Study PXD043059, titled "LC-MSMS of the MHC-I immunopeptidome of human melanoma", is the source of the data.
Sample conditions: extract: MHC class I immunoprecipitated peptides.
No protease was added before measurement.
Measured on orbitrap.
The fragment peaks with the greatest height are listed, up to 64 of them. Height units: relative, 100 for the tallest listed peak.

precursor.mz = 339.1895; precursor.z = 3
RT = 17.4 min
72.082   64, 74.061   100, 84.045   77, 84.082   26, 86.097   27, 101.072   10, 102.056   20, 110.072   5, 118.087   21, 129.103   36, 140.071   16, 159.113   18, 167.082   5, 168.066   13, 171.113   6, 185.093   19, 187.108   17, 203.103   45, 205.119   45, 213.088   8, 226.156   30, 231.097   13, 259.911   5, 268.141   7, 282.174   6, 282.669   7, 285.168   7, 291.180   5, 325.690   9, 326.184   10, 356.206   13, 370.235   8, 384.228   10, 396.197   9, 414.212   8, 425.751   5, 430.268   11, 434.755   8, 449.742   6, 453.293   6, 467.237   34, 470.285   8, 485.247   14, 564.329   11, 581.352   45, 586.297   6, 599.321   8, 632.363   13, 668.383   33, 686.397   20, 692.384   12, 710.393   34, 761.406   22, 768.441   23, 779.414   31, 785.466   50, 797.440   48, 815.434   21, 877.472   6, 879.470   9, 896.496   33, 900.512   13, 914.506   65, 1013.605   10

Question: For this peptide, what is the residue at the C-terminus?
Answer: V (valine).

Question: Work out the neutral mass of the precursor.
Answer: Result 1014.547 Da; calc: (m/z − 1.00728) × 3.

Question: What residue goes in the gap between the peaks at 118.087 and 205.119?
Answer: The spacing of 87.032 matches serine (S), whose residue mass is 87.032.

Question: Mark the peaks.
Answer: 72.082 (imm. V) | 74.061 (a1) | 84.045 (imm. E-H2O) | 84.082 (imm. K-NH3) | 101.072 (imm. Q) | 102.056 (imm. E) | 118.087 (y1) | 187.108 (y2-H2O) | 203.103 (a2) | 205.119 (y2) | 213.088 (b2-H2O) | 231.097 (b2) | 356.206 (internal-QRA) | 384.228 (y7-H2O++) | 414.212 (internal-EQR) | 430.268 (y4) | 449.742 (b8++) | 453.293 (internal-RAPK) | 485.247 (internal-EQRA) | 586.297 (b5) | 768.441 (y7-NH3) | 785.466 (y7) | 896.496 (y8-H2O) | 914.506 (y8)

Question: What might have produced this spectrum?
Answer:
* TEQRAPKSV: firm

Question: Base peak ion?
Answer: m/z 74.061, ion a1, the first residue (T), charge 1+, minus CO.

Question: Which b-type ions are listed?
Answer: b2, b5 and b8.

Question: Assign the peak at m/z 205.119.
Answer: The ion y2 accounts for m/z 205.119: the last 2 residues (SV), charge 1+.

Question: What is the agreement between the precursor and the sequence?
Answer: Theoretical m/z = 339.1892, thus error = +0.8 ppm.